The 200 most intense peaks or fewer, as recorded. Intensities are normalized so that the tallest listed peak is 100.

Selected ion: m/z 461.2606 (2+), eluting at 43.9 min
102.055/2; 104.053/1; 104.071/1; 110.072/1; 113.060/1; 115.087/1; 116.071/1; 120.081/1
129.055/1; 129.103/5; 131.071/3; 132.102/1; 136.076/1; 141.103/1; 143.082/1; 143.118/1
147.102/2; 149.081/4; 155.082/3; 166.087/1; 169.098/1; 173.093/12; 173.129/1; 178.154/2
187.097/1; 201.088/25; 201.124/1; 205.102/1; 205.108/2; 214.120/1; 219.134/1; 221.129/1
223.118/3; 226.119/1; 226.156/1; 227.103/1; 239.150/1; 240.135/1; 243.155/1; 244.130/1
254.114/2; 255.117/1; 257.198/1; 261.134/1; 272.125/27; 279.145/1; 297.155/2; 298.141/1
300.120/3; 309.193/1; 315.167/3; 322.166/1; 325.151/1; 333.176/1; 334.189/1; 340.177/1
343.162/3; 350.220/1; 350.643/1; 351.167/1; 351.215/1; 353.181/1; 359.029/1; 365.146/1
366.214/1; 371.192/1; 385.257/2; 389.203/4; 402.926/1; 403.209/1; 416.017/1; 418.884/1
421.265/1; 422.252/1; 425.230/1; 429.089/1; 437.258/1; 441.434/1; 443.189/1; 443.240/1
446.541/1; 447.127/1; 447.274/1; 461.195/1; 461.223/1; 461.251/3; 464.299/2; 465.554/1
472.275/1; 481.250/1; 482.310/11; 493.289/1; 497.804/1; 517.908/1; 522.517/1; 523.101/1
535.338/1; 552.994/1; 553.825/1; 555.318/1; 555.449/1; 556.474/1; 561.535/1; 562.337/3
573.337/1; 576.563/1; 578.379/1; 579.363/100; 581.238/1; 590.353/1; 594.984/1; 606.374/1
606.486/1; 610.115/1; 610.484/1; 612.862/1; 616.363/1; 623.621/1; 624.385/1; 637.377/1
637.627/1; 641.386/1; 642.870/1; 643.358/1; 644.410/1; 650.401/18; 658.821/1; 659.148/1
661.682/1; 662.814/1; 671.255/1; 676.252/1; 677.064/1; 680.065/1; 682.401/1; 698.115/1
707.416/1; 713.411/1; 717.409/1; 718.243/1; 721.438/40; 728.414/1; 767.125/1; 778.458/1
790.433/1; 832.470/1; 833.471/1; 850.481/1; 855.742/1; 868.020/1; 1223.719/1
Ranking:
* AEAAPPLRP (secure)
Modified residues: none | Formula: C41H68N12O12 | Precursor error: -1.4 ppm | Explained intensity: 75% | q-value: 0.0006 | Order taken from the database: L7-R8
Matched peaks: immonium E = 102.055, internal-AA-CO = 115.087, y1+ = 116.071, internal-AP-CO = 141.103, internal-AA = 143.082, internal-AP = 169.098, a2+ = 173.093, b2+ = 201.088, internal-AAP = 240.135, a3+ = 244.130, b3-H2O+ = 254.114, b3-H2O+ 13C = 255.117, b3+ = 272.125, a4+ = 315.167, b4-H2O+ = 325.151, b4+ = 343.162, y3+ = 385.257, y4-H2O+ = 464.299, y4+ = 482.310, y5-NH3+ = 562.337, y5+ = 579.363, y6+ = 650.401, y7+ = 721.438, y8-H2O+ = 832.470, y8-H2O+ 13C = 833.471, y8+ = 850.481

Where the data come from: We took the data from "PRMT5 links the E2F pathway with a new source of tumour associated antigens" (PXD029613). Derived from Homo sapiens. HLA class I complexes immunoprecipitated with W6/32 antibody, eluted with acetic acid, peptides separated on ProSwift RP-1S into two pooled fractions (even/odd), label-free, Orbitrap Fusion Lumos. Sample details: strain: HCT116; material: colon cancer cells. The peptides were not produced by a protease digestion step. Run on Orbitrap Fusion Lumos.